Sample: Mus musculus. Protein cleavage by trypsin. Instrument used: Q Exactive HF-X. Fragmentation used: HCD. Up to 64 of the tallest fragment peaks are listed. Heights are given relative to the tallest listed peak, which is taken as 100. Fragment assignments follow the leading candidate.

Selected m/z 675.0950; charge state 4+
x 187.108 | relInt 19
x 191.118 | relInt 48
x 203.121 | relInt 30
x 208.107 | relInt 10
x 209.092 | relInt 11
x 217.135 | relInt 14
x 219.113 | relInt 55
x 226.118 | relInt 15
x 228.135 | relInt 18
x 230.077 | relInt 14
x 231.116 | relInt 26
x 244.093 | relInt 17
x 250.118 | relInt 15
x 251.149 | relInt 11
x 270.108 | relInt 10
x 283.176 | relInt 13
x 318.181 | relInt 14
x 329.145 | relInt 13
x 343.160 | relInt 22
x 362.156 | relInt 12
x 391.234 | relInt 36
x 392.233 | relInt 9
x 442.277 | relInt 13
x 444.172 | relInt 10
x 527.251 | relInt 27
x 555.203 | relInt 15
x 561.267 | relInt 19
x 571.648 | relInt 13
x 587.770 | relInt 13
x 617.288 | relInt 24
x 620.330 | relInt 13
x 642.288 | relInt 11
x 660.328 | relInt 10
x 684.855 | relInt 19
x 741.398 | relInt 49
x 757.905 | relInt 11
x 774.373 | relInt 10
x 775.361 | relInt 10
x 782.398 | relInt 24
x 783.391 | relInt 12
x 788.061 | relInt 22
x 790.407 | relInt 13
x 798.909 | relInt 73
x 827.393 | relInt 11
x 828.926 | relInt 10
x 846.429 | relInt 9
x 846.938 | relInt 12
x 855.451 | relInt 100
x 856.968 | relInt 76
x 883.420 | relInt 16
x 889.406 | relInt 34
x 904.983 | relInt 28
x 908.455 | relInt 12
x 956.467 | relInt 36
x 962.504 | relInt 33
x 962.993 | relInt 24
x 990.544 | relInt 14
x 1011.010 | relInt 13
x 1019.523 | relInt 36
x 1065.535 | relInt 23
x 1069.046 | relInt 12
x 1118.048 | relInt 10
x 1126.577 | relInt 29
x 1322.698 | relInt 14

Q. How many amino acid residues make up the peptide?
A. Number of residues: 22.

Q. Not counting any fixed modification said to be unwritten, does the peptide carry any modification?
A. None to report.

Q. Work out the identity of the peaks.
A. 620.33: y9^2+; 684.86: y10^2+; 741.40: y11^2+; 798.91: y12^2+; 855.45: y13^2+; 904.98: y14^2+; 962.50: y15^2+; 1019.52: y16^2+; 1069.05: y17^2+; 1126.58: y18^2+; 219.11: b2; 318.18: b3; 561.27: b5; 660.33: b6; 774.37: b7; 889.41: b8; 790.41: y12-NH3^2+; 846.94: y13-NH3^2+; 1011.01: y16-NH3^2+; 1118.05: y18-NH3^2+; 191.12: a2; 228.14: int(VQ); 230.08: int(ND); 244.09: int(QD); 251.15: int(HL); 329.15: int(DVN); 343.16: int(VQD); 444.17: int(DVND)

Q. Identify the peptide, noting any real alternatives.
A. FAVQDVNDVLDLEWDRHLEQKK
Confidence: almost certain

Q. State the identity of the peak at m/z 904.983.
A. Peak at m/z 904.983, assigned y14^2+: the last 14 residues (VLDLEWDRHLEQKK), charge 2+.

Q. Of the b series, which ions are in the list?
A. b2, b3, b5, b6, b7 and b8.

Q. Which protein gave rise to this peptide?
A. Nuclear pore complex protein Nup214 (Nup214, Q80U93), residues 817 to 838.